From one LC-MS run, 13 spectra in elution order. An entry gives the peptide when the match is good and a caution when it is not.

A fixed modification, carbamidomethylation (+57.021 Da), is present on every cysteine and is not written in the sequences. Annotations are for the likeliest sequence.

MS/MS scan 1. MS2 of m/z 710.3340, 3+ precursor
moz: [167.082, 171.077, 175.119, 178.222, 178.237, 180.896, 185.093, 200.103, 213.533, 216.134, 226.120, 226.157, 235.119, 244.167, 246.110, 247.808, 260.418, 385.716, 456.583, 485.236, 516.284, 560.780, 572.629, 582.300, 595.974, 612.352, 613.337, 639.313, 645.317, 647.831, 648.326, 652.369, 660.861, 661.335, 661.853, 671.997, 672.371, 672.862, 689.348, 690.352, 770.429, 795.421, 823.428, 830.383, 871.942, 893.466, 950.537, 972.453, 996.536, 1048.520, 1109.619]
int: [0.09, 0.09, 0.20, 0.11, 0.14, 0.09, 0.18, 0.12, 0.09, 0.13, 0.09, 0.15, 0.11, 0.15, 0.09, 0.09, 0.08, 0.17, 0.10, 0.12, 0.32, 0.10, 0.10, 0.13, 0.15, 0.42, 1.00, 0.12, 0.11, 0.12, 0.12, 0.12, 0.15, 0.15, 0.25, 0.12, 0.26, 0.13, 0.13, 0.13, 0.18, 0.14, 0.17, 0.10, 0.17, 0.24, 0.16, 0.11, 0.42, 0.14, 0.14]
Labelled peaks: b(2)-H2O 167.082, y(1) 175.119, b(2) 185.093, y(7)²⁺ 385.716, y(10)²⁺ 582.300, y(11)-NH3²⁺ 639.313, y(11)²⁺ 647.831, y(7) 770.429
Leading candidate: SPEHQ(deam)PSAMS(ph)LLAPPSSRR (confidence 20%) / SPEHQPSAMS(ph)LLAPPSSRR picked at isotope +1 (confidence 10%) / none of these (confidence 70%)
The 1 Da shift has two readings: isotope or deamidation.

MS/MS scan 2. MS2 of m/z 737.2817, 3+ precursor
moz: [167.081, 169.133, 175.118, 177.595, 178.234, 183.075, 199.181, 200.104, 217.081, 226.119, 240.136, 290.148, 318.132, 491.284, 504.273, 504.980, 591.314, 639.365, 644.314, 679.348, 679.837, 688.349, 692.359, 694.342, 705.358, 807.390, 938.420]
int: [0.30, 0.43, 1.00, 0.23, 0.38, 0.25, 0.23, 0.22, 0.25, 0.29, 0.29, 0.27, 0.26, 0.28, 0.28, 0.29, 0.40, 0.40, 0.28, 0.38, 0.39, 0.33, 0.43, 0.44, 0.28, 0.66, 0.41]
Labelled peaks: y(1) 175.118, b(2)-NH3 183.075, b(2) 200.104, y(4) 504.273, y(5) 591.314, y(6) 692.359, y(7) 807.390, y(8) 938.420
Leading candidate: AQS(ph)NGSGN(deam)GSDSEMDTSSLER (confidence 35%) / AQS(ph)N(deam)GSGNGSDSEMDTSSLER (confidence 30%) / AQSNGSGNGS(ph)DSEMDTSSLER picked at isotope +1 (confidence 5%) / AQS(ph)NGSGNGSDSEMDTSSLER picked at isotope +1 (confidence 5%) / none of these (confidence 25%)

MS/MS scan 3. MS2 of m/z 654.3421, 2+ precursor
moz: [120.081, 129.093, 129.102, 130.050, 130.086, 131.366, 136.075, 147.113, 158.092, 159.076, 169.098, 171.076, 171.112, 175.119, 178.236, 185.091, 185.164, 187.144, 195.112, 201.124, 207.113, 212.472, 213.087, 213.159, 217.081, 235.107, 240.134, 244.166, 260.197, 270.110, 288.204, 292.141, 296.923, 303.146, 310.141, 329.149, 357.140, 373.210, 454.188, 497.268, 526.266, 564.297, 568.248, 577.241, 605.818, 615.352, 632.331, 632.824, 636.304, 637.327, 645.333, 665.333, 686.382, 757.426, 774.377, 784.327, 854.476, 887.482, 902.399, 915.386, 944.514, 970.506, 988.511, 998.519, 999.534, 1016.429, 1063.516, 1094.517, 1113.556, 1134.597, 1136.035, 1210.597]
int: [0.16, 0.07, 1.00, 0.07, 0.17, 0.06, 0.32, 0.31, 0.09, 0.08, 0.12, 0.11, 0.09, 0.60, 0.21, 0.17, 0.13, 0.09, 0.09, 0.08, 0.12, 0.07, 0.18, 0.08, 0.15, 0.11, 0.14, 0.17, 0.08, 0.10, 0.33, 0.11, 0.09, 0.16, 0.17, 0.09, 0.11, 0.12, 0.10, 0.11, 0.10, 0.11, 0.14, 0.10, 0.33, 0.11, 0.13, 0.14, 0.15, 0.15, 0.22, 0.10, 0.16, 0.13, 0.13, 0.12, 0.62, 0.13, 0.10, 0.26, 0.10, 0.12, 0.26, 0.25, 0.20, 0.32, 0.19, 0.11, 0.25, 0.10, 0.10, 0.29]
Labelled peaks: y(1)-NH3 158.092, y(1) 175.119, b(2) 195.112, int PAA 240.134, int PDG 270.110, y(2) 288.204, b(3) 310.141, int PDGS 357.140, b(5) 454.188, y(4)-NH3 497.268, y(12)²⁺ 605.818, y(5) 615.352, parent-H2O²⁺ 645.333, y(6) 686.382, y(7) 757.426, y(8) 854.476, y(10) 998.519, y(11) 1113.556, y(12) 1210.597
Leading candidate: PPDGSPAATPEIR (confidence 90%)
Backbone bonds with an ion: 9 of 12
Protein: Myc box-dependent-interacting protein 1 (Bin1, O08539)

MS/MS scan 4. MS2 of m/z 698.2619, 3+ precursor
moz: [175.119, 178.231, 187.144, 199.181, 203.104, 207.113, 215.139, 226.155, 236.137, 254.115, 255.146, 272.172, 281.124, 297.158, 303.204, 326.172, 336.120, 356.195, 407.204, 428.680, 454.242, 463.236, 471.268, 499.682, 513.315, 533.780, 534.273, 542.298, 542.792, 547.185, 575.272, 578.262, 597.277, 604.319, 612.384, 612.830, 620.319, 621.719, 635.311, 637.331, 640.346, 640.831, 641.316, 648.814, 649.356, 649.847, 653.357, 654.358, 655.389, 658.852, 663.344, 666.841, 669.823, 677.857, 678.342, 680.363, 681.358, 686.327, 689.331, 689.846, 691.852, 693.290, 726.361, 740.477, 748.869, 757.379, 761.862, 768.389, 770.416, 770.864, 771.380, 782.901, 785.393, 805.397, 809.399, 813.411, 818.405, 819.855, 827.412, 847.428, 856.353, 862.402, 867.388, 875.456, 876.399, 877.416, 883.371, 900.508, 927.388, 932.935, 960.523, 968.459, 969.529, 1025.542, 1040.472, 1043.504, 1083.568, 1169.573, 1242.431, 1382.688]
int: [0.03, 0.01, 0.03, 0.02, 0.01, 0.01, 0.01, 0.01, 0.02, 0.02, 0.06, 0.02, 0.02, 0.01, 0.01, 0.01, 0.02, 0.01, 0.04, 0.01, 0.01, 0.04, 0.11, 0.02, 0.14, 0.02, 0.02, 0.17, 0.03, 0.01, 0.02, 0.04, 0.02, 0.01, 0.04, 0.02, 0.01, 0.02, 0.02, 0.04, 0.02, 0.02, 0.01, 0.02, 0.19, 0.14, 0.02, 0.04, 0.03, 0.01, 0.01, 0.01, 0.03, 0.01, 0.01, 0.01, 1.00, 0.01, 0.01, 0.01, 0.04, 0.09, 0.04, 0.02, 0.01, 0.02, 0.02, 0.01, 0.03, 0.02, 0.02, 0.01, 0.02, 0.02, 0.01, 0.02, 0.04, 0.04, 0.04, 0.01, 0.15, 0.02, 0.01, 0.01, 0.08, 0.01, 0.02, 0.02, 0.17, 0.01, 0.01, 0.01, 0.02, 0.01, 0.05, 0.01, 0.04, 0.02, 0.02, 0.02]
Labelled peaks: y(1) 175.119, y(4)²⁺ 236.137, b(4)-H3PO4 407.204, y(4)-NH3 454.242, y(4) 471.268, y(6) 655.389, y(7) 770.416
Leading candidate: HSS(ph)LPT(ph)ES(ph)DEDIAPAQR (confidence 35%) / HS(ph)SLPT(ph)ES(ph)DEDIAPAQR (confidence 25%) / none of these (confidence 40%)
Localization is not certain.

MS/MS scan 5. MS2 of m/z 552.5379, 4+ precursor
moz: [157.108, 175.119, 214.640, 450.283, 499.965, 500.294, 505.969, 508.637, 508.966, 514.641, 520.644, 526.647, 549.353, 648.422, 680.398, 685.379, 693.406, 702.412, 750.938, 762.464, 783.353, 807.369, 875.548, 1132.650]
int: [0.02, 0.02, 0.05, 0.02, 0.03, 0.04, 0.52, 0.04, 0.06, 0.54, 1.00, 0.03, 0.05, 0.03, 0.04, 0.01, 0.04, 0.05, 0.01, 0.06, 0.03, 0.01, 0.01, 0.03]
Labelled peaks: none made
Leading candidate: unknown

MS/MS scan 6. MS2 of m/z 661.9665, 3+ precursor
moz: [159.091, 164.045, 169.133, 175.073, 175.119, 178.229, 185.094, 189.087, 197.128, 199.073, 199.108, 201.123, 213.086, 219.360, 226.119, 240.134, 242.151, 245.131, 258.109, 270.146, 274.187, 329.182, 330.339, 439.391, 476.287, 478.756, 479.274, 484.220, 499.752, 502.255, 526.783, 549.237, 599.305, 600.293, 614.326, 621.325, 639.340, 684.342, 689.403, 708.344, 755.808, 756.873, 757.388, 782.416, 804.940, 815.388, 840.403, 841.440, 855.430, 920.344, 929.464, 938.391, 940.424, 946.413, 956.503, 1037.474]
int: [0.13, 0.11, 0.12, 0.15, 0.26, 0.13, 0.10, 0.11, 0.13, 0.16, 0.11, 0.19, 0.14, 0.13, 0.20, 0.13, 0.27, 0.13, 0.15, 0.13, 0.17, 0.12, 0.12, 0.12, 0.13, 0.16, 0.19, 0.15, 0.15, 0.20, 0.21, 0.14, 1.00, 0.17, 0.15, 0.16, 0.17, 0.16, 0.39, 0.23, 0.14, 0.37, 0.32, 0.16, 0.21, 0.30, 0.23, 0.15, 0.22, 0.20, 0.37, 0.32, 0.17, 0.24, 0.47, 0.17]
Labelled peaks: b(2) 175.073, y(4) 502.255, y(5) 599.305, y(7) 815.388, b(8)-H3PO4 840.403, b(8) 938.391, y(8) 946.413, b(9) 1037.474
Leading candidate: SSPKS(ph)EIEVMSEPPEEK picked at isotope +1 (confidence 30%) / SS(ph)PKSEIEVMSEPPEEK picked at isotope +1 (confidence 10%) / S(ph)SPKSEIEVMSEPPEEK picked at isotope +1 (confidence 10%) / none of these (confidence 50%)
Localization is not certain.

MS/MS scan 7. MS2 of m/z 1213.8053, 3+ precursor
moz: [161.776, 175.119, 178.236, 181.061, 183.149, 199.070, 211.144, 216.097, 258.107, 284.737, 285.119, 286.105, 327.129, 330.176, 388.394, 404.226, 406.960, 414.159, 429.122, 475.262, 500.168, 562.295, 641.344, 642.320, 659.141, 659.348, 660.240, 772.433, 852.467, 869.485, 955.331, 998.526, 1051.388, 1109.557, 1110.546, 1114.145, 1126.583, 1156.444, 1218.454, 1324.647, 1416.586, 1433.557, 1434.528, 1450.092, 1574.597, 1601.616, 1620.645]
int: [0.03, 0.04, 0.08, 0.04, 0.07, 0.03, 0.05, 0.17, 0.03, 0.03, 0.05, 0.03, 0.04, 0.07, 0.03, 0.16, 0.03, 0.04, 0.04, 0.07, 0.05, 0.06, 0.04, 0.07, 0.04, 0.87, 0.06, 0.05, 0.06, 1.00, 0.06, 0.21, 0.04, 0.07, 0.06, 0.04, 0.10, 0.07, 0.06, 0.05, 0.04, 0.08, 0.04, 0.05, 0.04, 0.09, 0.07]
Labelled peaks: y(1) 175.119, int PL-CO 183.149, b(2)-NH3 199.070, int PL 211.144, b(2) 216.097, int QE 258.107, b(3)-H2O 285.119, b(3)-NH3 286.105, y(7)²⁺ 330.176, y(4) 404.226, b(4)-H2O 414.159, y(5) 475.262, y(6) 562.295, y(7)-NH3 642.320, y(7) 659.348, y(8) 772.433, y(9) 869.485, y(10) 998.526, b(18)²⁺ 1051.388, y(11)-NH3 1109.557, y(11) 1126.583, y(13)-H3PO4 1324.647, b(12) 1433.557
Leading candidate: SQSELDDQHDYDS(ph)VASDEDT(ph)DQEPLPSAGATR picked at isotope +1 (confidence 25%) / SQSELDDQHDYDSVAS(ph)DEDT(ph)DQEPLPSAGATR picked at isotope +1 (confidence 25%) / SQSELDDQHDYDS(ph)VAS(ph)DEDTDQEPLPSAGATR picked at isotope +1 (confidence 10%) / SQS(ph)ELDDQHDYDSVASDEDT(ph)DQEPLPSAGATR picked at isotope +1 (confidence 10%) / none of these (confidence 30%)
Localization is not certain.

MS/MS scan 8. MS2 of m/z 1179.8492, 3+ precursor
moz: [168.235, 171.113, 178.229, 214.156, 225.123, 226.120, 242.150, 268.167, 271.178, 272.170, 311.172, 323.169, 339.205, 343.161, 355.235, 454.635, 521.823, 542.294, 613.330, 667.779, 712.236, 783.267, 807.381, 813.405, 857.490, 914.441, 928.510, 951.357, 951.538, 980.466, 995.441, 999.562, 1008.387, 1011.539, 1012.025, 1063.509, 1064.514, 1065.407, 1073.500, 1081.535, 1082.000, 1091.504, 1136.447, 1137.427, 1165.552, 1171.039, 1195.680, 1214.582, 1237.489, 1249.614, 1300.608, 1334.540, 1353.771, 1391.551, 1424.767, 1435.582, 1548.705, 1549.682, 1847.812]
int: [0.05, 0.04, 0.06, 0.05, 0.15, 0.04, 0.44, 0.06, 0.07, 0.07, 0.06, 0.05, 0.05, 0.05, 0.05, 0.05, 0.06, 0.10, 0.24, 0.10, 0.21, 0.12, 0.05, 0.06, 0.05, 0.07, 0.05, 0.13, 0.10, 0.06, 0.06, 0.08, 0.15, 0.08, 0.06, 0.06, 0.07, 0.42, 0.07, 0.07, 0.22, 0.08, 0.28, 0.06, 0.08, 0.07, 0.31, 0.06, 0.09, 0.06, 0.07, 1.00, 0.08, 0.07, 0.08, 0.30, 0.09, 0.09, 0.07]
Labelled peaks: int LG 171.113, a(2) 214.156, b(2)-NH3 225.123, int GPA 226.120, b(2) 242.150, b(3) 355.235, y(13)²⁺ 667.779, y(5) 712.236, y(6) 783.267, y(8) 951.357, y(9) 1008.387, y(10) 1065.407, b(11)-H3PO4 1081.535, y(11) 1136.447, y(12) 1237.489, y(13) 1334.540, y(14) 1435.582, y(18) 1847.812
Leading candidate: LQLGTS(ph)QEGQGQTGSHGELLTPTAGGPAAGCCCR picked at isotope +1 (confidence 40%) / LQLGT(ph)SQEGQGQTGSHGELLTPTAGGPAAGCCCR picked at isotope +1 (confidence 20%) / LQLGTSQEGQGQTGS(ph)HGELLTPTAGGPAAGCCCR picked at isotope +1 (confidence 15%) / LQLGTSQEGQGQT(ph)GSHGELLTPTAGGPAAGCCCR picked at isotope +1 (confidence 10%) / none of these (confidence 15%)
Localization is not certain.

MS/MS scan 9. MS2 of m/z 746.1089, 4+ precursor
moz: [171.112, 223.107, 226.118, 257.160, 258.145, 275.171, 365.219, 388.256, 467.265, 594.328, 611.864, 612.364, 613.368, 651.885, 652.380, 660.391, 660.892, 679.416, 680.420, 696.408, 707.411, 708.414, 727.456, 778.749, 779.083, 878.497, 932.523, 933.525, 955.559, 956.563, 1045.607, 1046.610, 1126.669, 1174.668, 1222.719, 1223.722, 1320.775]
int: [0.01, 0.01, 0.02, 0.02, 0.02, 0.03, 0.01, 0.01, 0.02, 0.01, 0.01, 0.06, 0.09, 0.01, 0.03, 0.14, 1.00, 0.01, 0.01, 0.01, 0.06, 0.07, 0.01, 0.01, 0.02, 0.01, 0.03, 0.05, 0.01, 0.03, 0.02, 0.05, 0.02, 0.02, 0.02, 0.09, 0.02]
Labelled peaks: none made
Leading candidate: unassigned

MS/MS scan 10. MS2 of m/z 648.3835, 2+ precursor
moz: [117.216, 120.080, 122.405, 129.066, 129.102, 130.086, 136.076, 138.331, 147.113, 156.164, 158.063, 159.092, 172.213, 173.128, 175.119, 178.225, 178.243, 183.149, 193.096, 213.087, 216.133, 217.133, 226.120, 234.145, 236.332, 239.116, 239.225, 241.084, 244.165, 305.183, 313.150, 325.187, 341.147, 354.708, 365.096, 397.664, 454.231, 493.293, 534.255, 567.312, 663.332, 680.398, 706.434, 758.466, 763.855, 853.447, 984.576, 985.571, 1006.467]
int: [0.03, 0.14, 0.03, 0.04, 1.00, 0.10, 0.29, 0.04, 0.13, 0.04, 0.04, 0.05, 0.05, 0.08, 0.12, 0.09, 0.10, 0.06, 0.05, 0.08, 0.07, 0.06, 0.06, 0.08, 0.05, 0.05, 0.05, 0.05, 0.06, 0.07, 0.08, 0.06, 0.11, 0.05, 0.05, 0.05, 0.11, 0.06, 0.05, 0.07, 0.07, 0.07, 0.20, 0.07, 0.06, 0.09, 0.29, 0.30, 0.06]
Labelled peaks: y(1)-H2O 129.102, y(1)-NH3 130.086, y(1) 147.113, b(2) 226.120, y(2) 244.165, a(3) 313.150, b(3) 341.147, b(4) 454.231, b(5) 567.312, b(6) 680.398
Leading candidate: QPDLLISLTAPK (confidence 95%)
Backbone bonds with an ion: 7 of 11
Protein: NAD(P)H-hydrate epimerase (Naxe, Q8K4Z3)

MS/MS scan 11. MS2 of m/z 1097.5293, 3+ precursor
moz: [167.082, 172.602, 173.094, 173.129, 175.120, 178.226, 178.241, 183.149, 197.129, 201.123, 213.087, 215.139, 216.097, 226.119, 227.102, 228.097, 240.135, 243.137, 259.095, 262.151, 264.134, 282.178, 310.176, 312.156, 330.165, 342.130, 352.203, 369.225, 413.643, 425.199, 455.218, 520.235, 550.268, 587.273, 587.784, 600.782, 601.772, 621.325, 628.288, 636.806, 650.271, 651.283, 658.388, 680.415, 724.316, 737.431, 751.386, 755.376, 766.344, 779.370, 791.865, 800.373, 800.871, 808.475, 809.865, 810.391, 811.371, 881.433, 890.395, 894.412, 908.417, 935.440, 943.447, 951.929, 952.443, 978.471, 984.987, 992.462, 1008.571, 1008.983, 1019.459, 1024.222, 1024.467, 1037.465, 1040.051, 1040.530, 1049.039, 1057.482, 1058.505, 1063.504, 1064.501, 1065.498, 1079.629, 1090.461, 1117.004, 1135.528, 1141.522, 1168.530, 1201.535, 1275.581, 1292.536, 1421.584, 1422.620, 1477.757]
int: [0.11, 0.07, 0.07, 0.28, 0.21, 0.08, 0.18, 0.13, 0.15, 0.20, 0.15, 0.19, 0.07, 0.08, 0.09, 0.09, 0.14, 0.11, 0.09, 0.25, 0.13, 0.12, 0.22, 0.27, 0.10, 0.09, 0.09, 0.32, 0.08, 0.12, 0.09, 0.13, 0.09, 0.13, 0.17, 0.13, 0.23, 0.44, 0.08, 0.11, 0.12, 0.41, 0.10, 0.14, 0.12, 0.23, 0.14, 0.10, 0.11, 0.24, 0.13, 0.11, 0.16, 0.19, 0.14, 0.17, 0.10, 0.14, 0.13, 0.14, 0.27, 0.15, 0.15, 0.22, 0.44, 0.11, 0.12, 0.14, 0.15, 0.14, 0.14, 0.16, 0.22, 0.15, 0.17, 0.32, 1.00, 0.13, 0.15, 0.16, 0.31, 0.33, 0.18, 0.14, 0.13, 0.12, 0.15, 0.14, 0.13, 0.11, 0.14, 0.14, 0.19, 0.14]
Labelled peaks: y(1) 175.120, a(2) 215.139, int AGP 226.119, b(2) 243.137, b(3)-H2O 312.156, b(3) 330.165, y(3)-NH3 352.203, y(3) 369.225, y(6) 680.415, y(7) 737.431, y(8) 808.475, y(10) 1008.571, b(19)²⁺ 1024.467, y(20)-H3PO4²⁺ 1049.039, y(11) 1079.629, b(21)²⁺ 1141.522
Leading candidate: ELSSAVSPPNLHSDT(ph)PTFSYASLAGPTIPPR picked at isotope +1 (confidence 25%) / ELSSAVS(ph)PPNLHSDTPTFSYASLAGPTIPPR picked at isotope +1 (confidence 20%) / ELSSAVSPPNLHSDTPTFS(ph)YASLAGPTIPPR picked at isotope +1 (confidence 15%) / ELSSAVSPPNLHS(ph)DTPTFSYASLAGPTIPPR picked at isotope +1 (confidence 10%) / none of these (confidence 30%)
Localization is not certain.

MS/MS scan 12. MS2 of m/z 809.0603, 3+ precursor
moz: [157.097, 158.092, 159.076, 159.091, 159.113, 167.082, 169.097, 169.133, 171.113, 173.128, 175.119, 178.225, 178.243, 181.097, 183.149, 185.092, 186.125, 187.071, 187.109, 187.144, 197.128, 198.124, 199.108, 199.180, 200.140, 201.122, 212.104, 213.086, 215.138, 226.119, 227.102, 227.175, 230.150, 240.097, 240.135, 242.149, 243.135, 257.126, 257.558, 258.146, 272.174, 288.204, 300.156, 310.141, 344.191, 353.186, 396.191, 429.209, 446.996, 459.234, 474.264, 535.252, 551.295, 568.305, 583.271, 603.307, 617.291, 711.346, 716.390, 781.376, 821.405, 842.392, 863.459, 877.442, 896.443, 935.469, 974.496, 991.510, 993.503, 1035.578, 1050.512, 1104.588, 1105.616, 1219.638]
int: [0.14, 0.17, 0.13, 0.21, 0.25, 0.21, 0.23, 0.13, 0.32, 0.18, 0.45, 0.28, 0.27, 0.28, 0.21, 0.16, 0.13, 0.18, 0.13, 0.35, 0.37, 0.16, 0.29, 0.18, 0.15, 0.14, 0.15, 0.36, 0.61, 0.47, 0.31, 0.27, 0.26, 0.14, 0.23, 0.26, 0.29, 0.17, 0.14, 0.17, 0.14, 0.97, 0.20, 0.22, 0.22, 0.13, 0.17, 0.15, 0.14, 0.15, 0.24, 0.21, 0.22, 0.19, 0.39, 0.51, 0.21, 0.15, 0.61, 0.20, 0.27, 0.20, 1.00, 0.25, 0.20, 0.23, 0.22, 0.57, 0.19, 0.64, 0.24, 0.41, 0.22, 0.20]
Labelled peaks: y(1)-NH3 158.092, y(1) 175.119, a(2) 215.138, b(2) 243.135, y(2) 288.204, int ADL 300.156, int TKN 344.191, y(4) 474.264, b(5)-H2O 568.305, y(5) 603.307, y(6) 716.390, b(13)²⁺ 781.376, y(7) 863.459, y(8)-NH3 974.496, y(8) 991.510, y(9) 1104.588
Leading candidate: ELTKNPET(ph)PTELQFIEADLR picked at isotope +1 (confidence 65%) / ELT(ph)KNPETPTELQFIEADLR picked at isotope +1 (confidence 15%) / ELT(ph)KN(deam)PETPTELQFIEADLR (confidence 5%) / ELTKNPETPT(ph)ELQFIEADLR picked at isotope +1 (confidence 5%)
Protein: Nesprin-1 (Syne1, Q6ZWR6)

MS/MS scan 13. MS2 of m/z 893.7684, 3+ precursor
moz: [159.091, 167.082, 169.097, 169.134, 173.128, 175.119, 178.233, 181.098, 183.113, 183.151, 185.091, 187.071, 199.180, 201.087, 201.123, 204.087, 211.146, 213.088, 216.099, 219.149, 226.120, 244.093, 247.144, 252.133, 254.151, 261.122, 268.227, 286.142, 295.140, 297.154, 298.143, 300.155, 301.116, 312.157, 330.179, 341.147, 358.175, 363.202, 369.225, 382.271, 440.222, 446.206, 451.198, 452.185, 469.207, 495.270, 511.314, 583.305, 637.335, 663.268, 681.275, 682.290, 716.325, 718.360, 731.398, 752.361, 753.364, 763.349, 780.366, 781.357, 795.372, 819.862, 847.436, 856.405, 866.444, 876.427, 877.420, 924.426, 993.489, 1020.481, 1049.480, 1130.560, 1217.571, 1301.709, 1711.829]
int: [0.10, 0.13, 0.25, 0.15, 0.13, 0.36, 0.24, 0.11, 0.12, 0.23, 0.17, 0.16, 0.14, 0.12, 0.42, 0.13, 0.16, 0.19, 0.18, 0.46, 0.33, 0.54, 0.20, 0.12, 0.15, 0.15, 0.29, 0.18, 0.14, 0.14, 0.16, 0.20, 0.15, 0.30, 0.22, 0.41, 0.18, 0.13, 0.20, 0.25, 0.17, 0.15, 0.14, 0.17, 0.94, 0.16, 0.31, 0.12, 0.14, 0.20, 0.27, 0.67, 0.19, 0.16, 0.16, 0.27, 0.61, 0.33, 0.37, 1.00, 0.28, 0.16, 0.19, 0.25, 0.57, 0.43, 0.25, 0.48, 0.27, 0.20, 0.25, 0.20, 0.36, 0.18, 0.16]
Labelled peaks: y(1) 175.119, b(1) 268.227, b(2) 382.271, b(3) 511.314, y(6) 731.398, y(15)²⁺ 924.426, y(8) 993.489, y(17)²⁺ 1049.480, y(9) 1130.560
Leading candidate: (myr)-GNEASYPLEMCSHFDADEIKR (confidence 85%) / none of these (confidence 15%)
Backbone bonds with an ion: 9 of 20
Protein: Calcineurin subunit B type 1 (Ppp3r1, Q63810)

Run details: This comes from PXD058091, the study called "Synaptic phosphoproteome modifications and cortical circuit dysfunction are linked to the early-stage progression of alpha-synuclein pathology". The sample under study is from Mus musculus. Sample details: strain: C57; material: sensorimotor cortex homogenate; treatment: monomeric alpha-synuclein (control); time: 3 months post-injection; extract: phosphopeptide enrichment (PolyMAC). The peptides come from proteins digested with trypsin. Acquired on Orbitrap Fusion Lumos with HCD.